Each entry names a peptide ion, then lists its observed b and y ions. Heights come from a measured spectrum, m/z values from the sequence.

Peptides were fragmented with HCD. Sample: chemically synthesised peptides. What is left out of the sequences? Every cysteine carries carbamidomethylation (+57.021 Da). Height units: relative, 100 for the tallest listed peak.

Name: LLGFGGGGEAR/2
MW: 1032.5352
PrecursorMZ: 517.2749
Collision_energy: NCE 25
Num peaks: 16
227.1754 34 b2
246.1561 3 y2
284.1969 15 b3
375.1987 2 y3
375.6801 4 y8++
404.1908 5 y9++
431.2653 3 b4
432.2201 2 y4
460.7329 11 y10++
488.2867 1 b5
489.2416 4 y5
546.2631 11 y6
603.2845 47 y7
750.3529 13 y8
807.3744 100 y9
920.4584 6 y10

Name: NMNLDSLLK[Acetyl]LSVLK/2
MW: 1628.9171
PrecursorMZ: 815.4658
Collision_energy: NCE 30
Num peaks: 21
147.1128 12 y1
246.0907 88 b2
260.1969 18 y2
359.2653 11 y3
360.1336 49 b3
446.2973 44 y4
473.2177 19 b4
559.3813 33 y5
588.2446 7 b5
675.2767 4 b6
729.4869 45 y6
788.3607 6 b7
842.5710 54 y7
901.4448 3 b8
955.6550 24 y8
1042.6870 50 y9
1071.5503 4 b9
1157.7140 100 y10
1184.6344 2 b10
1270.7981 42 y11
1384.8409 49 y12

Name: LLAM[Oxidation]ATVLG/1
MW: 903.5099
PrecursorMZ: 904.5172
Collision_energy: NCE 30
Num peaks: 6
227.1754 35 b2
298.2125 93 b3
445.2479 100 b4
516.2850 55 b5
617.3327 75 b6
716.4011 55 b7

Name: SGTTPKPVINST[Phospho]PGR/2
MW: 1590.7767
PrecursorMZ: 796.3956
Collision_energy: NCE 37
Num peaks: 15
145.0608 3 b2
175.1190 15 y1
246.1084 12 b3
329.1932 100 y3
347.1561 2 b4
510.7473 2 y9++
597.2392 2 y5
669.3566 2 b7
711.2822 5 y6
768.4250 3 b8
824.3662 5 y7
881.5091 3 b9
995.5520 2 b10
1020.4874 17 y9
1245.6351 4 y11

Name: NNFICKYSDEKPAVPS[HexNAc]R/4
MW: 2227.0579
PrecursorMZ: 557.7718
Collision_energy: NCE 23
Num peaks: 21
229.0931 28 b2
281.6452 4 y3++
376.1616 16 b3
415.2243 8 y6++
479.2718 2 y7++
489.2456 5 b4
527.2703 6 y12+++
543.7931 12 y8++
556.2679 3 b14+++
562.2831 36 y3
580.6138 29 y13+++
601.3066 9 y9++
618.3085 50 y14+++
644.8226 14 y10++
661.3515 15 y4
667.3313 100 y15+++
705.3456 39 y16+++
726.3542 6 y11++
777.3712 2 b6
784.3641 7 b13++
829.4414 10 y6

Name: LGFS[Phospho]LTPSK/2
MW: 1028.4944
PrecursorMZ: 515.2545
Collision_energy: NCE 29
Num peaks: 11
147.1128 30 y1
171.1128 29 b2
234.1448 25 y2
318.1812 5 b3
331.1976 100 y3
430.2017 15 y7++
432.2453 33 y4
545.3293 15 y5
712.3277 22 y6
859.3961 7 y7
916.4176 62 y8

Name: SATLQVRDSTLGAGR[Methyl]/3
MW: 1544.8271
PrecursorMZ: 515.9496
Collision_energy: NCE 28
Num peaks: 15
159.0764 15 b2
246.1561 2 y2
260.1241 8 b3
317.1932 3 y3
374.2146 28 y4
473.7569 7 y9++
487.2987 10 y5
523.2911 23 y10++
587.3204 61 y11++
643.8624 42 y12++
675.3784 3 y7
694.3862 100 y13++
729.9048 6 y14++
790.4053 2 y8
1059.5430 5 b10

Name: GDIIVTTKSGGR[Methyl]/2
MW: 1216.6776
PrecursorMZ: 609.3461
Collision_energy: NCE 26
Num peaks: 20
173.0557 1 b2
189.1346 2 y1
286.1397 62 b3
303.1775 7 y3
360.7036 9 y7++
390.2096 22 y4
399.2238 49 b4
410.2378 33 y8++
466.7798 45 y9++
498.2922 20 b5
518.3045 21 y5
523.3218 53 y10++
580.8353 2 y11++
599.3399 9 b6
619.3522 32 y6
700.3876 2 b7
720.3999 100 y7
819.4683 82 y8
915.5146 2 b9
932.5524 22 y9

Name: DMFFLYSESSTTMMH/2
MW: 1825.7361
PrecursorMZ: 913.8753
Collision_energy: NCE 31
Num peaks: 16
156.0768 38 y1
247.0747 69 b2
287.1172 23 y2
394.1431 100 b3
418.1577 18 y3
519.2054 15 y4
541.2115 26 b4
620.2531 10 y5
654.2956 10 b5
707.2851 10 y6
794.3171 23 y7
923.3597 8 y8
1010.3918 47 y9
1173.4551 58 y10
1286.5392 26 y11
1433.6075 11 y12

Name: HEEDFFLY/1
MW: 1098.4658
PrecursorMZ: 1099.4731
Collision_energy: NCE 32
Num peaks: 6
267.1088 100 b2
396.1514 30 b3
511.1783 96 b4
658.2467 77 b5
805.3151 94 b6
918.3992 45 b7